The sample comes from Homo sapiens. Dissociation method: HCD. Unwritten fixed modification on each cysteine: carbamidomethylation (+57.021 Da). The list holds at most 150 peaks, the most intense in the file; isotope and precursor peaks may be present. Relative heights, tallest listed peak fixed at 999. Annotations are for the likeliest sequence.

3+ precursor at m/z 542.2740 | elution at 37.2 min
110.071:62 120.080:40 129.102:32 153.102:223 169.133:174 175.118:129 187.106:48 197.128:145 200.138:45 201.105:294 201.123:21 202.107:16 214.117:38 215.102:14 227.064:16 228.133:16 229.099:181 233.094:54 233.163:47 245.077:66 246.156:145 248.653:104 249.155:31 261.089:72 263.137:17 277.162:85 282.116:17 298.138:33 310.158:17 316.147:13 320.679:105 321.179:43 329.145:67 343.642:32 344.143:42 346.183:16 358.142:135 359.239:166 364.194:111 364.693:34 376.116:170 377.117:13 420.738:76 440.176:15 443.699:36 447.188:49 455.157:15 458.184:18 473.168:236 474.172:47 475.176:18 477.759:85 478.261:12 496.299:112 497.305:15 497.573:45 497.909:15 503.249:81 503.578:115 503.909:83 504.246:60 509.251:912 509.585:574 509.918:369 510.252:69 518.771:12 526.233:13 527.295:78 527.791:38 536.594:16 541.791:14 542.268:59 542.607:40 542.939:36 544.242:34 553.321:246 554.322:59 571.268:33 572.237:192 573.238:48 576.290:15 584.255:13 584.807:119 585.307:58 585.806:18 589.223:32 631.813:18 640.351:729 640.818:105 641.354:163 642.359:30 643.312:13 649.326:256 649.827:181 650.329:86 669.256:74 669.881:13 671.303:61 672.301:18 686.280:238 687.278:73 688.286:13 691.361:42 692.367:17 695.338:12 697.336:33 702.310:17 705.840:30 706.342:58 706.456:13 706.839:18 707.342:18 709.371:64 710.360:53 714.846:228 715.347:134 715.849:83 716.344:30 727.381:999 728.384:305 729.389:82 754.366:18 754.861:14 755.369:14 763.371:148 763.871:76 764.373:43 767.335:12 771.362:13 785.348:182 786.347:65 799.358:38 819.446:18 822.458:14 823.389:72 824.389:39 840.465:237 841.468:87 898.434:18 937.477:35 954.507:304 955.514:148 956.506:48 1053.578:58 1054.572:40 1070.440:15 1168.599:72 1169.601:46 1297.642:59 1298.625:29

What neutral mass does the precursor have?
Computed: 1623.800 Da. Method: (m/z − 1.00728) × 3.

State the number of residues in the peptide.
Number of residues: 15.

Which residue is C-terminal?
Arginine, i.e. R.

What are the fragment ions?
175.118 y(1) +R, 246.156 y(2) +A, 359.239 y(3) +I, 496.299 y(4) +H, 248.653 y(4)^2, 553.321 y(5) +G, 277.162 y(5)^2, 640.351 y(6) +S, 320.679 y(6)^2, 727.381 y(7) +S, 364.194 y(7)^2, 840.465 y(8) +L, 420.738 y(8)^2, 954.507 y(9) +N, 477.759 y(9)^2, 1053.578 y(10) +V, 527.295 y(10)^2, 1168.599 y(11) +D, 584.807 y(11)^2, 1297.642 y(12) +E, 649.326 y(12)^2, 714.846 y(13)^2 +M, 763.371 y(14)^2 +P, 509.251 y(14)^3, 197.128 b(2) +VP, 572.237 b(5) +MED, 671.303 b(6) +V, 785.348 b(7) +N, 898.434 b(8) +L, 709.371 y(7)-H2O, 710.360 y(7)-NH3, 822.458 y(8)-H2O, 937.477 y(9)-NH3, 576.290 y(11)-NH3^2, 640.818 y(12)-NH3^2, 705.840 y(13)-H2O^2, 754.366 y(14)-H2O^2, 310.158 b(3)-H2O, 767.335 b(7)-H2O, 169.133 a(2), 544.242 a(5), 643.312 a(6), 536.594 parent-NH3^3, 187.106 int DV-CO, 200.138 int NL-CO, 201.105 int PM-CO, 201.123 int LS, 214.117 int VN, 215.102 int DV, 227.064 int ED-H2O, 228.133 int NL, 229.099 int PM, 233.094 int ME-CO, 245.077 int ED, 261.089 int ME, 282.116 int SGH, 329.145 int DVN, 344.143 int EDV, 358.142 int PME, 376.116 int MED, 458.184 int EDVN, 473.168 int PMED, 686.280 int PMEDVN, 110.071 immonium H, 202.107 int PM-CO+i, 249.155 y(4)^2+i, 321.179 y(6)^2+i, 364.693 y(7)^2+i, 377.117 int MED+i, 474.172 int PMED+i, 475.176 int PMED+2i, 478.261 y(9)^2+i, 497.305 y(4)+i, 509.585 y(14)^3+i, 509.918 y(14)^3+2i, 510.252 y(14)^3+3i, 527.791 y(10)^2+i, 554.322 y(5)+i, 573.238 b(5)+i, 585.307 y(11)^2+i, 585.806 y(11)^2+2i, 641.354 y(6)+i, 642.359 y(6)+2i, 649.827 y(12)^2+i, 650.329 y(12)^2+2i, 672.301 b(6)+i, 687.278 int PMEDVN+i, 688.286 int PMEDVN+2i, 715.347 y(13)^2+i, 715.849 y(13)^2+2i, 728.384 y(7)+i, 729.389 y(7)+2i, 763.871 y(14)^2+i, 764.373 y(14)^2+2i, 786.347 b(7)+i, 841.468 y(8)+i, 955.514 y(9)+i, 1169.601 y(11)+i

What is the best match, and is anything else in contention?
VPMEDVNLSSGHIAR (99%)